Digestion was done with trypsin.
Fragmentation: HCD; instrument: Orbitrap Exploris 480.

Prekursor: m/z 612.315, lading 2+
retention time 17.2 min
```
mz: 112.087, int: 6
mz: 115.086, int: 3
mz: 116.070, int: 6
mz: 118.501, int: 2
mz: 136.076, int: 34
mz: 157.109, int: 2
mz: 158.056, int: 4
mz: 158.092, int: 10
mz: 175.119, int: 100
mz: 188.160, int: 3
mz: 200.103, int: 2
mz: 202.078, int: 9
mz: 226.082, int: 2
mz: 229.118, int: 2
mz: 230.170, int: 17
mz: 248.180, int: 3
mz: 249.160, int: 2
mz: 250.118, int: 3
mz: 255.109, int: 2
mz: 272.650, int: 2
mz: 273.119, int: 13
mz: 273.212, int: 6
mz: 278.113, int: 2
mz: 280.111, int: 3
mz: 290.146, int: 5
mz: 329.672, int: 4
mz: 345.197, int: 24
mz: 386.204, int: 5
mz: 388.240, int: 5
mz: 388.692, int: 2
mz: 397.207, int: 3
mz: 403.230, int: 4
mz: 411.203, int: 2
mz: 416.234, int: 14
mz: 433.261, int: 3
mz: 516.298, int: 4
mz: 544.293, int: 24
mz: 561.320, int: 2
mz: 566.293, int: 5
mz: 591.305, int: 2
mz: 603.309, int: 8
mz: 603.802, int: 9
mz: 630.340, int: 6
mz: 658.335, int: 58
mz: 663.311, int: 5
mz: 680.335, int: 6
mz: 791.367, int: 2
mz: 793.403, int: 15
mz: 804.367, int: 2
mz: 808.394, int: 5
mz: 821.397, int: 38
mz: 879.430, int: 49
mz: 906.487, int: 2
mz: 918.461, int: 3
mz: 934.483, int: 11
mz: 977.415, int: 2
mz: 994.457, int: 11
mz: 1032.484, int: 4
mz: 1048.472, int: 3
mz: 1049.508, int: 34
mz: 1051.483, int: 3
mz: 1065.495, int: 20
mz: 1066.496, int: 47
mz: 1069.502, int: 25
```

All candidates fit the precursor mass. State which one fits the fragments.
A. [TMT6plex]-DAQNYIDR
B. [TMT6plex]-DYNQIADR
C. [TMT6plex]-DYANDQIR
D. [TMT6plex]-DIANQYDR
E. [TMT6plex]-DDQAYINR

Option A.

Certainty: 0.99
Peak annotations:
ion	m/z
y1	175.119
b4	658.335
y7	879.430
b5	821.397
imm Y	136.076
b7	1049.508
b1	345.197
b3	544.293
cleaved tag	230.170
a5	793.403
b2	416.234
y2-NH3	273.119
b6	934.483
y1-NH3	158.092
p-NH3 2+	603.802
p-H2O 2+	603.309
imm R-NH3	112.087
y5	680.335
a4	630.340
a2	388.240
y4	566.293
y2	290.146
y6	808.394
y5-NH3	663.311
y3-NH3	386.204
a3	516.298
b7-NH3	1032.484
y3	403.230
int. NY-CO	250.118
b5-NH3	804.367
a6	906.487
y1-H2O	157.109
int. ID	229.118
y6-NH3	791.367
int. AQ	200.103
int. NY	278.113